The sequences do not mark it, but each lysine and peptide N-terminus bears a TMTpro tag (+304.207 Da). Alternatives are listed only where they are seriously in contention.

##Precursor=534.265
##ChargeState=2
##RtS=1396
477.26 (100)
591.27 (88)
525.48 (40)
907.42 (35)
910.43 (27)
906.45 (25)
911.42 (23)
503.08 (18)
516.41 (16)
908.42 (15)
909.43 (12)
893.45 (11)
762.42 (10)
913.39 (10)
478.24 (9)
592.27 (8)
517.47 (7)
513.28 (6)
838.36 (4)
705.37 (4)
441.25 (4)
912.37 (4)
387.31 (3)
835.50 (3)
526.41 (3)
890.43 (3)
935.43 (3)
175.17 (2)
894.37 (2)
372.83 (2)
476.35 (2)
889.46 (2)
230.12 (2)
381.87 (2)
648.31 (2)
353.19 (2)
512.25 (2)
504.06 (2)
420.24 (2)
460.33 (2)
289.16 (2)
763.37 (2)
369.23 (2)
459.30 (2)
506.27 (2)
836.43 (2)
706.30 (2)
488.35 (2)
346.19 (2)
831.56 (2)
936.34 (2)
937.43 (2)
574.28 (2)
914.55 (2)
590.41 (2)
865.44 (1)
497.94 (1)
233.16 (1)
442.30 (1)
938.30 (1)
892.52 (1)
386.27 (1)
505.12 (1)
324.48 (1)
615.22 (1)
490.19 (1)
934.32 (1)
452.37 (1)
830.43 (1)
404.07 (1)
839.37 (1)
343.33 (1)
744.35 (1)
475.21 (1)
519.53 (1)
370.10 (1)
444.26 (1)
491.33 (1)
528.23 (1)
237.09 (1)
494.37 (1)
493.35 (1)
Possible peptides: {"GNDGGGMR": "99%"}
Formula: C35[13C]7H71N13[15N]2O15S
Calculated mass: 1066.5150 Da
Intensity explained: 49%
Bond coverage: 6 of 7
Species: Drosophila melanogaster
Measured neutral mass: 1066.515 Da
Order not fixed by the main ion series: G1-N2
Labelled peaks: 175.17 (y1), 476.35 (b2), 477.26 (y5), 478.24 (y5 isotope), 525.48 (prec-H2O++), 591.27 (b3), 592.27 (y6), 648.31 (b4), 705.37 (b5), 762.42 (b6), 763.37 (b6 isotope), 893.45 (b7), 894.37 (b7 isotope)

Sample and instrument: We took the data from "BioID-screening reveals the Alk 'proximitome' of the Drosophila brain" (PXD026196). The sample was taken from Drosophila melanogaster. The study maps proteins in proximity to the receptor tyrosine kinase Alk in the Drosophila larval brain by in vivo proximity labelling with BirA*, TurboID and miniTurbo fused to endogenous Alk via CRISPR/Cas9 knock-in. Biotinylated proteins were enriched on streptavidin and quantified by multiplexed TMTpro LC-MS/MS against control brains. Streptavidin pull-down of biotinylated proteins from larval brains, on-bead LysC/trypsin digestion, TMTpro labelling, high-pH reversed-phase fractionation; nanoLC C18 on Orbitrap Fusion Lumos, data-dependent SPS-MS3 reporter quantitation. Experimental condition: material: larval brain; extract: streptavidin pull-down of biotinylated proteins. The protein sample was treated with trypsin for digestion. Recorded with CID fragmentation (instrument: Orbitrap Fusion Lumos). Fragment tolerance: 0.5 m/z.